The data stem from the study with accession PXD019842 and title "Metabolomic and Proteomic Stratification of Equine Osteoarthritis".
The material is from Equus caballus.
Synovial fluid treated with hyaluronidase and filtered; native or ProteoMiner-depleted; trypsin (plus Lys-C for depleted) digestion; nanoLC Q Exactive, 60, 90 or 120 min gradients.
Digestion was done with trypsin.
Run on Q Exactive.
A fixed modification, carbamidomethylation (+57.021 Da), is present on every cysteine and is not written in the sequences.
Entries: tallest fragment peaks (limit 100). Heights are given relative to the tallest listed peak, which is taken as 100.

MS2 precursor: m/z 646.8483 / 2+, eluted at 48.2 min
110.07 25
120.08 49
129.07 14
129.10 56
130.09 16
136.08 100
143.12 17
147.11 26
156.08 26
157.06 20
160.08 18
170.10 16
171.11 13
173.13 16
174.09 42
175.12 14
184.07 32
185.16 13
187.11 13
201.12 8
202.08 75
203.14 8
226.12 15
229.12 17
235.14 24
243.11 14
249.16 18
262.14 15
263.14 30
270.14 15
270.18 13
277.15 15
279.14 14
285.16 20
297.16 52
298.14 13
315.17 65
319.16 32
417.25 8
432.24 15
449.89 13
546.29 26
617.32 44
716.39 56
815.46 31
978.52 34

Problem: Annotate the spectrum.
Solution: immonium Y at 136.08, b(2) at 202.08, b(3) at 315.17, y(7) at 716.39, y(1)-H2O at 129.10, b(3)-H2O at 297.16, y(6) at 617.32, a(2) at 174.09, y(9) at 978.52, y(3) at 319.16, b(2)-H2O at 184.07, y(8) at 815.46, internal-YV at 263.14, y(1) at 147.11, y(5) at 546.29, internal-YV-CO at 235.14, internal-VAN at 285.16, internal-IY-CO at 249.16, internal-VA-CO at 143.12, internal-SI-CO at 173.13, y(1)-NH3 at 130.09, y(4) at 432.24, y(2) at 262.14, internal-IY at 277.15, b(3)-NH3 at 298.14, internal-VA at 171.11, internal-VVA at 270.18, internal-SI at 201.12

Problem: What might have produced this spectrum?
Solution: NSIYVVANIGDK
Confidence: 0.99

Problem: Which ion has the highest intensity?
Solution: At m/z 136.08: immonium Y, corresponding to the immonium ion of tyrosine.